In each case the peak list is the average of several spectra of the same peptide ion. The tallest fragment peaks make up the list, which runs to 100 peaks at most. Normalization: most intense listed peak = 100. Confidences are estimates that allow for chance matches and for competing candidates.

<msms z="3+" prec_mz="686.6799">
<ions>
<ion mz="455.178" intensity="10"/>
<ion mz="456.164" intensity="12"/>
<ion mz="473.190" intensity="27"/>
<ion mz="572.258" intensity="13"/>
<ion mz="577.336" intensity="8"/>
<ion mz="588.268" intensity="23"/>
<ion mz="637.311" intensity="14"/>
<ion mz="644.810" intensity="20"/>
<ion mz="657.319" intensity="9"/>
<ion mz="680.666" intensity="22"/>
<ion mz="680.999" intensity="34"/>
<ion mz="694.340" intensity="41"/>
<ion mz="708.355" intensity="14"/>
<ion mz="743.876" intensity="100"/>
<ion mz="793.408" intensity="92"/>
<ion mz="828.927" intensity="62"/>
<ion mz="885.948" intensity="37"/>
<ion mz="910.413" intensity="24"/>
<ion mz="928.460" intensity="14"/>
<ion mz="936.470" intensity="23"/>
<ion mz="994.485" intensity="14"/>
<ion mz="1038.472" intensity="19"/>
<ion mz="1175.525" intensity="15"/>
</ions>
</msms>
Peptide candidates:
1. ADTNAVVVLHQSDAGEYLR | very strong
Modifications: none; Molecular formula: C88H140N26O31; Monoisotopic mass: 2057.0178 Da; Matched intensity: 91%; Bonds covered: 11 of 18; Stretches of unproven order: A1-D2, S12-D13, A14-R19
Marked peaks:
743.876 y13^2
793.408 y14^2
828.927 y15^2
694.340 y12^2
885.948 y16^2
680.999 parent-NH3^3
473.190 b5
910.413 y8
936.470 y17^2
588.268 y10^2
680.666 parent-H2O^3
644.810 y11^2
1038.472 y9
1175.525 y10
708.355 y6
572.258 b6
456.164 b5-NH3
455.178 b5-H2O

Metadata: Origin (species): Zea mays. Which fragmentation method? CID.